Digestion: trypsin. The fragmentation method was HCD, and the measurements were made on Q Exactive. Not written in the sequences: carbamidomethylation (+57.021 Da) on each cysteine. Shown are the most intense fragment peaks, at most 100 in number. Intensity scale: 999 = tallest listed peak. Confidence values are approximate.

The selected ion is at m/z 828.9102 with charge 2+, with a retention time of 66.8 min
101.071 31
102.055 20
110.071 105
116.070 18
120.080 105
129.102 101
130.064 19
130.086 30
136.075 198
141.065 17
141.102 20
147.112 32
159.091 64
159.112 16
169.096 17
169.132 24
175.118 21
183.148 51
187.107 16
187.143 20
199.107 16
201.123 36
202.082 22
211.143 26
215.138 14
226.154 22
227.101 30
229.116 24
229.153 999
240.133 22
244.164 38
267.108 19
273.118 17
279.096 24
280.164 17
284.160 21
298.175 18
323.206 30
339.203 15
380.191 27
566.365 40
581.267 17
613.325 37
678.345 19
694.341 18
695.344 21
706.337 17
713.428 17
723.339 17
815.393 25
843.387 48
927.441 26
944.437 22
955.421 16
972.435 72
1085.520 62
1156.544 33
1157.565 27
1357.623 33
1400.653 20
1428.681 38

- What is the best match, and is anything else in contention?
  YDLSNLHEIASGGAPL, confident, 99%

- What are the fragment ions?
  229.15 is y2 | 279.10 is b2 | 706.34 is b6 | 843.39 is b7 | 972.44 is b8 | 1085.52 is b9 | 1357.62 is b13 | 211.14 is y2-H2O | 339.20 is y4-H2O | 678.35 is a6 | 944.44 is a8 | 141.10 is internal AP-CO | 169.10 is internal AP | 201.12 is internal LS | 202.08 is internal SN | 229.12 is internal DL | 267.11 is internal HE | 273.12 is internal ASGG | 380.19 is internal LHE | 102.06 is E immonium | 110.07 is H immonium | 136.08 is Y immonium